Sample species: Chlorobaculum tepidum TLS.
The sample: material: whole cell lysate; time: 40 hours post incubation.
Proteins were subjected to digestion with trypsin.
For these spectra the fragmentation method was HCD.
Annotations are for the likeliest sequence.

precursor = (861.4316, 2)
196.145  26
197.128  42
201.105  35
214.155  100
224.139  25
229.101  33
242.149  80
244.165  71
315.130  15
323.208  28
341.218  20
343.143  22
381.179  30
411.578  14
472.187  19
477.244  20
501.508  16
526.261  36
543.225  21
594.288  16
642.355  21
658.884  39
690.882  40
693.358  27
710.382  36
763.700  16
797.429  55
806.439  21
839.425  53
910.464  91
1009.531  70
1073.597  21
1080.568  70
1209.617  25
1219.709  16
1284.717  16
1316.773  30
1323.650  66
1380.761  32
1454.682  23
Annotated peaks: 242.149 (internal-AVA) | 315.130 (internal-NEA) | 343.143 (internal-PMN) | 472.187 (internal-PMNE) | 526.261 (y4) | 543.225 (internal-PMNEA) | 693.358 (y6-NH3) | 710.382 (y6) | 839.425 (y7) | 910.464 (y8) | 1009.531 (y9) | 1080.568 (y10) | 1209.617 (y11) | 1323.650 (y12) | 1454.682 (y13)
Best candidate: GLPMNEAVAEAISYTR (prob. 99%)
Mods: none; Formula: C74H120N20O25S; Error: +1.9 ppm; Bond coverage: 9 of 15; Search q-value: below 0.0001; Source protein: hydroxymethylpyrimidine kinase (thiD, Q8KD78); Neutral mass: 1720.849 Da